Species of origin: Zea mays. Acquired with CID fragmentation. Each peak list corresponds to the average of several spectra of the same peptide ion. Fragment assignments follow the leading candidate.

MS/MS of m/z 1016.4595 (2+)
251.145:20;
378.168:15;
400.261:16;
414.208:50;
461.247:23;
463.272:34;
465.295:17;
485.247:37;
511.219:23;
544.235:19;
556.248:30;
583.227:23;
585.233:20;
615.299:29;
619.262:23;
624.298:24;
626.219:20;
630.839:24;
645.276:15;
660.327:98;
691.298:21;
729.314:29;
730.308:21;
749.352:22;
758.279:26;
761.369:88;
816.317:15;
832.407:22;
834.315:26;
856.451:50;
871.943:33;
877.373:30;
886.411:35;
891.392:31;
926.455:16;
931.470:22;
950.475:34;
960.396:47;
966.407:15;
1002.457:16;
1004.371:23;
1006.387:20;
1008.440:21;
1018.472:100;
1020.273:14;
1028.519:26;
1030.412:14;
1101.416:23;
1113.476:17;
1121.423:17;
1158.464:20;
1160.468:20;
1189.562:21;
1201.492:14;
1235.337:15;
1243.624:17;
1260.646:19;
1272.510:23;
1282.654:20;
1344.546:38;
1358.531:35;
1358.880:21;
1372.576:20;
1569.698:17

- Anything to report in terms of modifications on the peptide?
  Yes (carbamidomethylation on C8).

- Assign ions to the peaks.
  660.327 is y6+; 761.369 is y7+; 832.407 is y8+; 931.470 is y9+; 1028.519 is y10+; 891.392 is y16++; 251.145 is b2+; 414.208 is b3+; 485.247 is b4+; 729.314 is b6+; 1004.371 is b8+; 1101.416 is b9+; 1372.576 is b12+; 730.308 is b6+ M+1

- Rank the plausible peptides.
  {"IHYAEDDC[Carbamidomethyl]PVATPDGFPK": "99%"}